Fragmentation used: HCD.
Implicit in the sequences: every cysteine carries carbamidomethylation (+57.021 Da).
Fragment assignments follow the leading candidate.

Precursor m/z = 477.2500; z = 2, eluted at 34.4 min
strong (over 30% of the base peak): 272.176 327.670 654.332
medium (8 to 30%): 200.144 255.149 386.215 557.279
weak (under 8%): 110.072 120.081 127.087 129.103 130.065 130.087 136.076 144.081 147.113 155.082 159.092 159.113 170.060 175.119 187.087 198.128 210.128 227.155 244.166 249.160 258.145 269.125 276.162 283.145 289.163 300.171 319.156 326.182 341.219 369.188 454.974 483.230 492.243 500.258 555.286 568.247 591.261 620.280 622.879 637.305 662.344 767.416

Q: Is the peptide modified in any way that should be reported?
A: No, nothing to report.

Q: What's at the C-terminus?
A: Arginine, written R.

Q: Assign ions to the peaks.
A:
175.119	y1
289.163	y3
386.215	y4
500.258	y5
557.279	y6
654.332	y7
327.670	y7++
767.416	y8
300.171	b2
369.188	y4-NH3
483.230	y5-NH3
637.305	y7-NH3
319.156	y7-NH3++
272.176	a2
127.087	internal PG-CO
155.082	internal PG
269.125	internal PGN
159.092	immonium W

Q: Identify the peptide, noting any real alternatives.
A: {"WLPGNPGGR": 0.99}

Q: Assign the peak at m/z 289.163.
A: Identity of m/z 289.163: y3 - the last 3 residues (GGR), charge 1+.